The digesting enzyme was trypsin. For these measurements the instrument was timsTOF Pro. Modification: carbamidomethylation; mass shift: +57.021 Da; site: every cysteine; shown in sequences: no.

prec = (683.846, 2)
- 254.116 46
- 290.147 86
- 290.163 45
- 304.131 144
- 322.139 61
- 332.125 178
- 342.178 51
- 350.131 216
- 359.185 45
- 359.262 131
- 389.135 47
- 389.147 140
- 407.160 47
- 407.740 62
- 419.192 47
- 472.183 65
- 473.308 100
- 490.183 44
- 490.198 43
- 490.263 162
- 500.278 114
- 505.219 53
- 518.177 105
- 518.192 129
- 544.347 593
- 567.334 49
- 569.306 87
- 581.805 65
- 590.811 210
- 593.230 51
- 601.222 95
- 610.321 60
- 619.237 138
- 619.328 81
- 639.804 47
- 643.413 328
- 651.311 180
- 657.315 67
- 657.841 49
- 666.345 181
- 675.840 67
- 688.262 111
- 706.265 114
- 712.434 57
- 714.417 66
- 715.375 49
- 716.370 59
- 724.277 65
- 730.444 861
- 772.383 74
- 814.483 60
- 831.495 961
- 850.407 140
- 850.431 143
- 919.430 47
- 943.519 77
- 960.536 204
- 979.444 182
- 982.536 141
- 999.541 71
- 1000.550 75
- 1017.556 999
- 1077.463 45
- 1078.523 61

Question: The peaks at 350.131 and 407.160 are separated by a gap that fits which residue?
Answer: The step is 57.029; glycine (G) has residue mass 57.021 and matches it.

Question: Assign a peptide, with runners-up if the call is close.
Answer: EGYGETSVANLVK, 99%

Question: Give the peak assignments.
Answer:
m/z 322.139: a_3
m/z 332.125: b_3-H2O
m/z 350.131: b_3
m/z 359.262: y_3
m/z 389.147: b_4-H2O
m/z 407.160: b_4
m/z 407.740: y_8-NH3++
m/z 473.308: y_4
m/z 500.278: y_10-H2O++
m/z 518.192: b_5-H2O
m/z 544.347: y_5
m/z 581.805: y_11-H2O++
m/z 590.811: y_11++
m/z 610.321: y_12-H2O++
m/z 619.237: b_6-H2O
m/z 619.328: y_12++
m/z 643.413: y_6
m/z 706.265: b_7-H2O
m/z 712.434: y_7-H2O
m/z 724.277: b_7
m/z 730.444: y_7
m/z 831.495: y_8
m/z 943.519: y_9-NH3
m/z 960.536: y_9
m/z 999.541: y_10-H2O
m/z 1000.550: y_10-H2O 13C
m/z 1017.556: y_10
Looks chimeric with: AAFVEAQSELM(+15.99)R, charge 2, m/z 684.34; its peaks: y_5 651.311, y_7 850.407, y_8 979.444, y_9 1078.523